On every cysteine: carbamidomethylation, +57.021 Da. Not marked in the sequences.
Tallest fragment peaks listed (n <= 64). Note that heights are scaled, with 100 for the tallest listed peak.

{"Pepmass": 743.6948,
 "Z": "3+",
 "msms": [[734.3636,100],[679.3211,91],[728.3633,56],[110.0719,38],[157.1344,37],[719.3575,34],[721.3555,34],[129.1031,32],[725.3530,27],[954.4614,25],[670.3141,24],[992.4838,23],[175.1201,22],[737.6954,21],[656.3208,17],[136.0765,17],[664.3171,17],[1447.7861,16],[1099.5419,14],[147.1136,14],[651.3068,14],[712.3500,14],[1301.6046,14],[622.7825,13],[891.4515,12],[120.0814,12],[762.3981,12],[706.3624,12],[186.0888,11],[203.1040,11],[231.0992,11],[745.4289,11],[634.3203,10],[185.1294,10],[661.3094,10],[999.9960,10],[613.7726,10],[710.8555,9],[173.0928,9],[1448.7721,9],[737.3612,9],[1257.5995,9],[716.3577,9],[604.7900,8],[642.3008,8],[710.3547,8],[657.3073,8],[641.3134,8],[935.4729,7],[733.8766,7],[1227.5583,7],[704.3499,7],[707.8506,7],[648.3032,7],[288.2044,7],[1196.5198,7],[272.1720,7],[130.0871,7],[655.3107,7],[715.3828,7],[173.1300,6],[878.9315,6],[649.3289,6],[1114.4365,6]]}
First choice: TEELN(+0.98)REVAGHTEQLQMSR
Probability correct: 60%
Competing matches: another sequence or form (40%)
Fragment annotation: 734.3636 y13-H2O++; 110.0719 imm H; 954.4614 b8-H2O+; 992.4838 y8+; 175.1201 y1+; 737.6954 precursor-H2O+++; 891.4515 y7+; 762.3981 y6+; 203.1040 a2+; 231.0992 b2+; 661.3094 b12-NH3++; 999.9960 y17++; 1257.5995 y11+; 935.4729 y16++; 878.9315 y15++

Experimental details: Sampled organism(s): Homo sapiens. Sample details: material: integrin adhesion complexes from keratinocytes; time: 72 h culture; extract: DTBP-crosslinked integrin adhesion complex isolation, in-gel trypsin digestion. Protease for the digest: trypsin. Acquisition instrument: Q Exactive HF.